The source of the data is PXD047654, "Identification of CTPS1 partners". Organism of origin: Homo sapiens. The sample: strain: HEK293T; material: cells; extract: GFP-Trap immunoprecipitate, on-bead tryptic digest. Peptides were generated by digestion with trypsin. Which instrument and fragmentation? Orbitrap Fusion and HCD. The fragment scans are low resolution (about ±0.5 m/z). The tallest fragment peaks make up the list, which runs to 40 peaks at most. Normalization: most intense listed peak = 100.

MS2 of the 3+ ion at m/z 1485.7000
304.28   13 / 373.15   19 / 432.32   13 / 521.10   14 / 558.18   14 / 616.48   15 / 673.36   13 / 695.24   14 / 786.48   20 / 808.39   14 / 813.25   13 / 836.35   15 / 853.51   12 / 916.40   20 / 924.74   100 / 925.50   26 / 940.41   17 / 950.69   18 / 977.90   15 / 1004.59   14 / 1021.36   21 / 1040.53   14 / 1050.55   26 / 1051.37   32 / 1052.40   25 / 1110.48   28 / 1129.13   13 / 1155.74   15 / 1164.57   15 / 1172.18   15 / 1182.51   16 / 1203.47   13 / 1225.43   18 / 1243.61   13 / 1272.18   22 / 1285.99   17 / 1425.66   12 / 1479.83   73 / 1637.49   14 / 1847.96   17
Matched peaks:
- 304.28: y2
- 432.32: y3
- 673.36: y5
- 786.48: y6
- 1050.55: y8
- 1847.96: y15
- 924.74: y15++
- 1272.18: y21++
- 853.51: b7
- 940.41: b8
- 1182.51: b10
- 836.35: b7-NH3
- 1051.37: b9-H2O
- 1129.13: y18++ or y29+++
Ranked matches:
1. GYFNEELSEILSDPSDDTKGFFDPNTEENLTYLQLKER with an M+1 precursor - highly likely, 85%
Mods: none | Chemical formula: C197H293N47O71 | Neutral mass: 4454.078 Da (M+1 peak) | Order not fixed by the main ion series: G1-L7, E9-I10, L11-D17, T18-D23, P24-L30, T31-Y32, Q34-L35, E37-R38